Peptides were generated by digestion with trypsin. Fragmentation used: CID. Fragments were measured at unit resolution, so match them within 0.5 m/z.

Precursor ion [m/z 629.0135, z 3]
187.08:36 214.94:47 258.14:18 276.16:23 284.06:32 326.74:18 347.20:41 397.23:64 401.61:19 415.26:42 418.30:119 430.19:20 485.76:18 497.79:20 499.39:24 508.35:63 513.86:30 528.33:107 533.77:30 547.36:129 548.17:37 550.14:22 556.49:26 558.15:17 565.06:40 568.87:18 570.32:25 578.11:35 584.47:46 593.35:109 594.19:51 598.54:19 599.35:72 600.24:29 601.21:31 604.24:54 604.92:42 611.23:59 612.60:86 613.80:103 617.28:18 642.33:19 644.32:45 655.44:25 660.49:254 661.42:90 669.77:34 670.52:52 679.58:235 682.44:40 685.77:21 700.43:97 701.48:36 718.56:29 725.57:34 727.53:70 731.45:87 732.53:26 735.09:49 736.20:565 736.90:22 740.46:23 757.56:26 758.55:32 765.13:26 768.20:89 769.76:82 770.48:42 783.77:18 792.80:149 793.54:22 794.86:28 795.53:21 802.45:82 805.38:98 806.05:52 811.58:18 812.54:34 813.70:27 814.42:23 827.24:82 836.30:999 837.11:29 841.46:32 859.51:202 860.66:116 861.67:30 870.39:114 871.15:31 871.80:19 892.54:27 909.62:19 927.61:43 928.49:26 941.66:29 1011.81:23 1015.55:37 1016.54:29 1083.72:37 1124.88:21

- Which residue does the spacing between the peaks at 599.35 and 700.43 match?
  They sit 101.08 apart, and that matches threonine (T) (residue mass 101.05).

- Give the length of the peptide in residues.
  20 amino acid residues.

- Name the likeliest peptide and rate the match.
  DVSIIATGIGVGAALEAAEK
Posterior probability: 99%
Could also be: none in contention

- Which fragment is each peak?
  y(2) (276.16), y(3) (347.20), y(4) (418.30), y(5) (547.36), y(6) (660.49), y(7) (731.45), y(8) (802.45), y(9) (859.51), y(11) (1015.55), y(11)++ (508.35), y(12)++ (565.06), y(13)++ (593.35), y(15)++ (679.58), y(16)++ (736.20), y(17)++ (792.80), y(18)++ (836.30), b(4) (415.26), b(5) (528.33), b(6) (599.35), b(7) (700.43), b(8) (757.56), b(10) (927.61), b(11)++ (513.86), b(12) (1083.72), b(14)++ (613.80), b(18)++ (805.38), y(9)-H2O (841.46), y(18)-H2O++ (827.24), b(4)-H2O (397.23), b(7)-H2O (682.44), b(9) or b(19)++ (870.39), y(5) isotope (548.17), b(6) isotope (600.24), y(6) isotope (661.42), b(7) isotope (701.48), y(7) isotope (732.53), y(9) isotope (860.66), b(10) isotope (928.49), y(11) isotope (1016.54)

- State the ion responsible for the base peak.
  m/z 836.30 represents y(18)++, namely the last 18 residues (SIIATGIGVGAALEAAEK), charge 2+.